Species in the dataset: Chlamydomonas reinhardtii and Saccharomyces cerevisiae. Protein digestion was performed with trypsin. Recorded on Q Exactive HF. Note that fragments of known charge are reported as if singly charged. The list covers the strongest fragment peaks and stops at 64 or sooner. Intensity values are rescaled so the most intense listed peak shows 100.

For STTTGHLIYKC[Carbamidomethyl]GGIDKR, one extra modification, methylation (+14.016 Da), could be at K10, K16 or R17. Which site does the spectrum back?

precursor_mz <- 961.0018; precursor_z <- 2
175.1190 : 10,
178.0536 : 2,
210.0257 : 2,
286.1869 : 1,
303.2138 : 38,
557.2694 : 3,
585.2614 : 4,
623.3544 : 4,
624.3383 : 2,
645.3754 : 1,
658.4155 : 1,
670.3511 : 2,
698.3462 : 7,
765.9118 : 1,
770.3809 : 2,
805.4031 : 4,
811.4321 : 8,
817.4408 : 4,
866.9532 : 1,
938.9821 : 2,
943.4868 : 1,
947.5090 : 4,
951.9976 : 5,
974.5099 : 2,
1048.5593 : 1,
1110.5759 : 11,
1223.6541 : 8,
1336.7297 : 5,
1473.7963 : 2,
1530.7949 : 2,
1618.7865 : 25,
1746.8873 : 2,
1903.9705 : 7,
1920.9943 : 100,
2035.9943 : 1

A fit to y2+ at 303.2138, y7+ at 805.4031 and b15+ at 1618.7865 is obtained with K10 and not with K16. Judged by y1+ at 175.1190, y2+ at 303.2138 and b15+ at 1618.7865, the fit is to K10 and not to R17. The site turns out to be K10: STTTGHLIYK[Methyl]C[Carbamidomethyl]GGIDKR.

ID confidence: 90%
Fragment ions: y1+ (175.12), y2-NH3+ (286.19), y2+ (303.21), a6+ (557.27), b6+ (585.26), y6+ (645.38), a7+ (670.35), b7+ (698.35), y13++ (765.91), y7+ (805.40), b8+ (811.43), y15++ (866.95), y8+ (947.51), prec-H2O++ (952.00), y9+ (1110.58), y10+ (1223.65), y11+ (1336.73), y12+ (1473.80), b15+ (1618.79), b16+ (1746.89), prec+ (1920.99)